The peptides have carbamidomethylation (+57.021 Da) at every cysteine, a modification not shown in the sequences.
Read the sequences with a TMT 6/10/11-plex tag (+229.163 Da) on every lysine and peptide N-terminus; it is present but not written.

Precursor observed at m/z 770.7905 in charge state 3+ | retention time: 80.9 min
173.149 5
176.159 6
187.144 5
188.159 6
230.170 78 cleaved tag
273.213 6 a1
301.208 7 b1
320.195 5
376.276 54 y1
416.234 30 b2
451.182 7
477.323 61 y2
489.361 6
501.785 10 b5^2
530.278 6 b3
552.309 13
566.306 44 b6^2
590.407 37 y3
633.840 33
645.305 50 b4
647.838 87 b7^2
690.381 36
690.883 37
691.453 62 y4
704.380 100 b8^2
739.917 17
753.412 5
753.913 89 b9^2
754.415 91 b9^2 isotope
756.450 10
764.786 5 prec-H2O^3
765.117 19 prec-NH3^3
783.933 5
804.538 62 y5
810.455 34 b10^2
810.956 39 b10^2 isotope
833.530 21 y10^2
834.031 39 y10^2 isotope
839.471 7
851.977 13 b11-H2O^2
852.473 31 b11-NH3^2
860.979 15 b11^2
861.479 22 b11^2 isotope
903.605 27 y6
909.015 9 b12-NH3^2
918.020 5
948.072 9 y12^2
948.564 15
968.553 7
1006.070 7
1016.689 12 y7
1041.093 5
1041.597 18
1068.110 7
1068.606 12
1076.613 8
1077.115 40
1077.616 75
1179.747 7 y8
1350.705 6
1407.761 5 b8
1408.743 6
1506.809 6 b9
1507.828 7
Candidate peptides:
1. ADNDKEYLVLTLTK | 99%
Error: +2.0 ppm; Explained intensity: 74%; Order taken from the database: none

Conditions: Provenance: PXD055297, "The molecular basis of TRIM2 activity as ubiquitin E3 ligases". Species in the dataset: Homo sapiens and Mus musculus. Sample details: method: TMT isobaric labelling, high pH reversed-phase fractionation, nanoLC-MS/MS DDA; fraction: fraction 3. enzyme=trypsin. The method of fragmentation was HCD.